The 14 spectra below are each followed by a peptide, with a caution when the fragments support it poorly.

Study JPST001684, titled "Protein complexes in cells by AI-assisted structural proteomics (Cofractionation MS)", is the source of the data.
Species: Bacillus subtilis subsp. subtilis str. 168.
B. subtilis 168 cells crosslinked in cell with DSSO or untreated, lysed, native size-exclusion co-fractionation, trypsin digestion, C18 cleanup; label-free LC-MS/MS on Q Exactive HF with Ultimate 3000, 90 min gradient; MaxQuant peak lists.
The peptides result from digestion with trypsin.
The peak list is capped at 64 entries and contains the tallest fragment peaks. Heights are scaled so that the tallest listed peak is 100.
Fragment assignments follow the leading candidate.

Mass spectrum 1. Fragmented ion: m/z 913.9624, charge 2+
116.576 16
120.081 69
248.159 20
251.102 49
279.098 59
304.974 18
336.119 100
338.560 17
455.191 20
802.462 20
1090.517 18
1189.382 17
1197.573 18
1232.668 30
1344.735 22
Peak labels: y_2 248.159, y_8 802.462, y_13 1344.735, b_2 279.098, b_3 336.119, a_2 251.102, imm F 120.081
Best candidate: DYGFLNSDLAGVDLVTK
How sure: 0.90
Precursor mass error: +0.2 ppm
Species: Bacillus subtilis

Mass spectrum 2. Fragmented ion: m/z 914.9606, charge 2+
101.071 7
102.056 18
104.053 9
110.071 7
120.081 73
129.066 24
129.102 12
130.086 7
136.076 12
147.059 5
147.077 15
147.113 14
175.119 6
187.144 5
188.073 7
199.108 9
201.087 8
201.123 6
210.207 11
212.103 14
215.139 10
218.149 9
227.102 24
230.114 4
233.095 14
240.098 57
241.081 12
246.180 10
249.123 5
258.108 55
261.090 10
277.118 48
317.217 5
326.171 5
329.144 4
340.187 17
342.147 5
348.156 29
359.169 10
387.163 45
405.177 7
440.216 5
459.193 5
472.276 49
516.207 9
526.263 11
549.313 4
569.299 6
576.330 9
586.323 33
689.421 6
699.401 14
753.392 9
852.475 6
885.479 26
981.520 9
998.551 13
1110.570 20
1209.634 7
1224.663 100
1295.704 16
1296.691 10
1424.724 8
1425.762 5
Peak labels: y_1 147.113, y_2 246.180, y_4 472.276, y_5 586.323, y_6 699.401, y_7 885.479, y_8 998.551, y_10 1224.663, y_11 1295.704, y_12 1424.724, b_2 258.108, b_3 405.177, y_1-H2O 129.102, y_1-NH3 130.086, y_5-NH3 569.299, y_9-NH3 1110.570, b_2-H2O 240.098, b_2-NH3 241.081, b_3-H2O 387.163, b_4-H2O 516.207, a_1 102.056, a_2 230.114, PE-CO internal 199.108, EA internal 201.087, NP internal 212.103, PE internal 227.102, FE-CO internal 249.123, FE internal 277.118, PEV internal 326.171, PEL internal 340.187, FEA internal 348.156, NPEV internal 440.216, PELW internal 526.263, PELWIN internal 753.392, imm Q 101.071, imm F 120.081
Best candidate: EQFEAPELWINPEVK
How sure: 0.99
Precursor mass error: +1.3 ppm

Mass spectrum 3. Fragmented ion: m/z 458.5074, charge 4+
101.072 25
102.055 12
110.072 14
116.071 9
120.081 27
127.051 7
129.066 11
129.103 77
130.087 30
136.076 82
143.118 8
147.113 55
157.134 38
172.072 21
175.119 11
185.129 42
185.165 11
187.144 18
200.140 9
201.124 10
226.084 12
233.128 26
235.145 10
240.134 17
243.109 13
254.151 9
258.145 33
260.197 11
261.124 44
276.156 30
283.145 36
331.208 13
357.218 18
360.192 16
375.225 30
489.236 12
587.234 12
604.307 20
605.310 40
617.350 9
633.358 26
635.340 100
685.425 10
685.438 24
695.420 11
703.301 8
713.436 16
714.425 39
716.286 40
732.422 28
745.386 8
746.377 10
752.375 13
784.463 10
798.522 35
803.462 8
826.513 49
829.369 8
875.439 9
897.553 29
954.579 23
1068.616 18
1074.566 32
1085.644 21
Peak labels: y_1 147.113, y_2 276.156, y_3 375.225, y_5 635.340, b_6 713.436, b_6(2+) 357.218, b_7 826.513, b_8 897.553, b_9 954.579, b_10 1068.616, y_1-H2O 129.103, y_1-NH3 130.087, y_2-H2O 258.145, y_6-H2O 745.386, y_6-NH3 746.377, b_6-H2O 695.420, a_6 685.438, a_7 798.522, AGN internal 243.109, PYV internal 360.192, PYVE internal 489.236, imm Q 101.072, imm E 102.055, imm Y 136.076
Best candidate: KRELSVLAGNQPYVEK
How sure: 0.99
Precursor mass error: +0.3 ppm
Species: Bacillus subtilis

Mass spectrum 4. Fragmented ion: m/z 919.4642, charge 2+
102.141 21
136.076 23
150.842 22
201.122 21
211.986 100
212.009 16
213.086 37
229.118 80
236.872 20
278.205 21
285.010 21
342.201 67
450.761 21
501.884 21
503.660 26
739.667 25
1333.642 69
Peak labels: y_11 1333.642, b_2 229.118, b_3 342.201, a_2 201.122, PD internal 213.086, imm Y 136.076
Best candidate: IDLYPDINEETLFQK
How sure: 0.60

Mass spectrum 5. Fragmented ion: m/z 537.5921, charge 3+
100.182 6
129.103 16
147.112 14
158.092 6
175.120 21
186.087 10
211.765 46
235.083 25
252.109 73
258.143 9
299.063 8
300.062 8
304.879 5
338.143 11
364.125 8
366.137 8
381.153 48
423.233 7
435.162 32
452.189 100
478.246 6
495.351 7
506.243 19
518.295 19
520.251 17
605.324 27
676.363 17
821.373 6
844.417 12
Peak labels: y_1 175.120, y_4 518.295, y_5 605.324, y_6 676.363, b_4 506.243, b_7 821.373, y_1-NH3 158.092, y_8-NH3 844.417, a_4 478.246
Best candidate: M(ox)RTTPM(ox)ANASTIER
How sure: 0.90
Precursor mass error: -0.5 ppm
Species: Bacillus subtilis

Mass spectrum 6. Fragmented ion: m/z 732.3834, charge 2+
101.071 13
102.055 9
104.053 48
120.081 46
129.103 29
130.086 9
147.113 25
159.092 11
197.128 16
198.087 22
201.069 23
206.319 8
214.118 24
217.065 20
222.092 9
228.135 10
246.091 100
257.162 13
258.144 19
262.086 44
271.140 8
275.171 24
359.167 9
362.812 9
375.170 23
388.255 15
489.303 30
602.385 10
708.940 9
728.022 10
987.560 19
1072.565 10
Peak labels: y_1 147.113, y_2 275.171, y_3 388.255, y_4 489.303, y_5 602.385, b_2 262.086, b_3 375.170, y_1-H2O 129.103, y_1-NH3 130.086, y_2-H2O 257.162, y_2-NH3 258.144, y_9-NH3 1072.565, b_2-CH4SO 198.087, imm Q 101.071, imm M 104.053
Best candidate: M(ox)NIQDMILTLQK
How sure: 0.95
Precursor mass error: -0.1 ppm
Species: Bacillus subtilis

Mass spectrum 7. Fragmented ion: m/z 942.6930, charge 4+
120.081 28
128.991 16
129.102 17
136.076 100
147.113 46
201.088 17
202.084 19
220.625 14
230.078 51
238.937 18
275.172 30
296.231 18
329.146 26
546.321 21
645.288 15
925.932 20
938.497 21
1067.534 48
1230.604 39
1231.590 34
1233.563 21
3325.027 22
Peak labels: y_1 147.113, y_2 275.172, y_5 546.321, y_8 938.497, y_9 1067.534, y_10 1230.604, b_2 230.078, y_1-H2O 129.102, a_2 202.084, AE internal 201.088, AEQ internal 329.146, imm Y 136.076
Best candidate: NDPYALHVNGEIDDVDDITAEQLYETYQSAIQK
How sure: 0.60

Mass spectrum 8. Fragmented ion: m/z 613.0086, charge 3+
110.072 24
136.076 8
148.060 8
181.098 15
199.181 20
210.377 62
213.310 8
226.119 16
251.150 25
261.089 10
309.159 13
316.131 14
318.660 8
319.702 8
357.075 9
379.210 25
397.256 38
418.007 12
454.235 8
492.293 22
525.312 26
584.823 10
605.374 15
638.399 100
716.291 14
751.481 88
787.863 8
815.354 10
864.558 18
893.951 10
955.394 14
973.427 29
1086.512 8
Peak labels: y_3 397.256, b_2 261.089, imm H 110.072
Best candidate: MEAQVKINNNGIKHIK
How sure: 0.60

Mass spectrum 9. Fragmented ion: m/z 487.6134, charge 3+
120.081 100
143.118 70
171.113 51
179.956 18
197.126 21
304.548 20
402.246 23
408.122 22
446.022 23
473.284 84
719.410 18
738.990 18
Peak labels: y_4 402.246, y_5 473.284, y_7 719.410, b_2 171.113, a_2 143.118, PV internal 197.126, imm F 120.081
Best candidate: GLEFPVVFVAGLGR
How sure: 0.90
Precursor mass error: -0.2 ppm
Species: Bacillus subtilis

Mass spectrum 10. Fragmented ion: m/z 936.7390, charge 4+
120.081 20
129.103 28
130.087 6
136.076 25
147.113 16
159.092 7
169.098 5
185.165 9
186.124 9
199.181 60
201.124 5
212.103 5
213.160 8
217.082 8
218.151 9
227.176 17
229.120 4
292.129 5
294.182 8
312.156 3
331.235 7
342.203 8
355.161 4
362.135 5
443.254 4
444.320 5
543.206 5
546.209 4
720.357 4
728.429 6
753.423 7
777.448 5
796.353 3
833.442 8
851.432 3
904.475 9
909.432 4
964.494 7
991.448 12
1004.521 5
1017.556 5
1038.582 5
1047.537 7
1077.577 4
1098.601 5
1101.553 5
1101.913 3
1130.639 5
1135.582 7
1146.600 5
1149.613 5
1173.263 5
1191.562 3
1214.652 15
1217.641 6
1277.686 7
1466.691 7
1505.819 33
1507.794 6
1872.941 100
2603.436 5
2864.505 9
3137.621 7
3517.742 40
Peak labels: y_1 147.113, y_2 218.151, y_3 331.235, y_4 444.320, y_14 1505.819, y_14(2+) 753.423, y_24 2603.436, y_31 3517.742, y_31(3+) 1173.263, b_2 227.176, b_3 342.203, b_4 443.254, y_1-H2O 129.103, y_1-NH3 130.087, y_2-NH3 201.124, a_2 199.181, GK internal 186.124, DT internal 217.082, ID internal 229.120, YQ internal 292.129, imm F 120.081, imm Y 136.076
Best candidate: LIDTYQFMEPLREFAAQGKPMFGTC[+71.0371]AGLIILAK
How sure: 0.90
Species: Bacillus subtilis

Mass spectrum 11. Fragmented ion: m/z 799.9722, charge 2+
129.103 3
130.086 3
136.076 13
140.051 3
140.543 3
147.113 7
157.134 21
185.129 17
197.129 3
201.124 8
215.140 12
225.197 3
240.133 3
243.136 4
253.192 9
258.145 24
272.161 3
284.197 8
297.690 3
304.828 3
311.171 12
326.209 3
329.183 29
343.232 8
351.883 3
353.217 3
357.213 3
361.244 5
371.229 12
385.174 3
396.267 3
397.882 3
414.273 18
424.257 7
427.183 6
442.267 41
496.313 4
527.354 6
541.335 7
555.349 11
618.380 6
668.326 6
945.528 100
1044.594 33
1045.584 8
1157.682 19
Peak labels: y_1 147.113, y_3 361.244, y_6 618.380, y_9 945.528, y_10 1044.594, y_11 1157.682, b_2 185.129, b_3 272.161, b_4 329.183, b_5 442.267, b_6 555.349, y_1-H2O 129.103, y_1-NH3 130.086, y_3-H2O 343.232, b_4-H2O 311.171, b_5-H2O 424.257, a_2 157.134, a_5 414.273, a_6 527.354, VP internal 197.129, LS internal 201.124, IT internal 215.140, LSG-H2O internal 240.133, LSG internal 258.145, GLI internal 284.197, LSGL internal 371.229, PTEG internal 385.174
Best candidate: ALSGLIVPTEGSITIK
How sure: 0.99
Precursor mass error: +0.5 ppm
Species: Bacillus subtilis

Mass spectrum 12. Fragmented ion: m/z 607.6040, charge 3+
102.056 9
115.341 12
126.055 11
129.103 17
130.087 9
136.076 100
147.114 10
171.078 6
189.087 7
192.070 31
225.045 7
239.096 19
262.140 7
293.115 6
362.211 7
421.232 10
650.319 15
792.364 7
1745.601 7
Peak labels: y_1 147.114, y_2 262.140, y_5 650.319, y_1-H2O 129.103, y_1-NH3 130.087, a_1 102.056, a_2 189.087, YE internal 293.115, imm Y 136.076
Best candidate: ESYEEVYRDPYQDK
How sure: 0.60

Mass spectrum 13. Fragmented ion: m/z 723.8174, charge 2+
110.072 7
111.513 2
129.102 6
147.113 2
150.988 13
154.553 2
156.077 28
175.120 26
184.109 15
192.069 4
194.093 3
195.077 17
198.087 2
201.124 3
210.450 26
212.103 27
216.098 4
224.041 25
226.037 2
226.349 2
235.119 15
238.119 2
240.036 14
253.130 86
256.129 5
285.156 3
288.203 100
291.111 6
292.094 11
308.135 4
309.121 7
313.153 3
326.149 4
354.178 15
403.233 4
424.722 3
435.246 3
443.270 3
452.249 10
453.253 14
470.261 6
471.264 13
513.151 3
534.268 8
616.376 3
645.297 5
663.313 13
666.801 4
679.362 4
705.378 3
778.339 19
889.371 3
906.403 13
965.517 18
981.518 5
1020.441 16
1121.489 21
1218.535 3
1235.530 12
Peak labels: y_1 175.120, y_2 288.203, y_3 403.233, y_4 534.268, y_5 663.313, y_6 778.339, y_7 906.403, y_8 1020.441, y_9 1121.489, y_10 1235.530, y_11(2+) 666.801, b_2 212.103, b_3 326.149, y_5-H2O 645.297, y_7-NH3 889.371, b_2-H2O 194.093, b_2-NH3 195.077, b_3-H2O 308.135, b_3-NH3 309.121, a_2 184.109, NT-H2O internal 198.087, NT internal 216.098, PNT internal 313.153
Best candidate: NPNTNQDEMDIR
How sure: 0.99
Precursor mass error: -0.2 ppm
Species: Bacillus subtilis

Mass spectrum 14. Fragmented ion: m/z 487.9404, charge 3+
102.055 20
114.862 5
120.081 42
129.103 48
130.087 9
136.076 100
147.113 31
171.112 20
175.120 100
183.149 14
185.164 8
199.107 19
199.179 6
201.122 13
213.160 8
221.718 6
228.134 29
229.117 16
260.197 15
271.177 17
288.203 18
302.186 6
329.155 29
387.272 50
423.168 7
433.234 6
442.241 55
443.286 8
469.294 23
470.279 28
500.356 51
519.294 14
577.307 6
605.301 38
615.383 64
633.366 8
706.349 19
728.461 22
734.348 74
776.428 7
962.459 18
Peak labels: y_1 175.120, y_2 288.203, y_3 387.272, y_4 500.356, y_5 615.383, y_6 728.461, b_3 329.155, b_4 442.241, b_5 605.301, b_6 734.348, b_8 962.459, y_2-NH3 271.177, a_5 577.307, a_6 706.349, IV-CO internal 185.164, DL-CO internal 201.122, IV internal 213.160, DL internal 229.117, imm E 102.055, imm Y 136.076
Best candidate: RGDLYELDIVLR
How sure: 0.99
Precursor mass error: +0.4 ppm
Species: Bacillus subtilis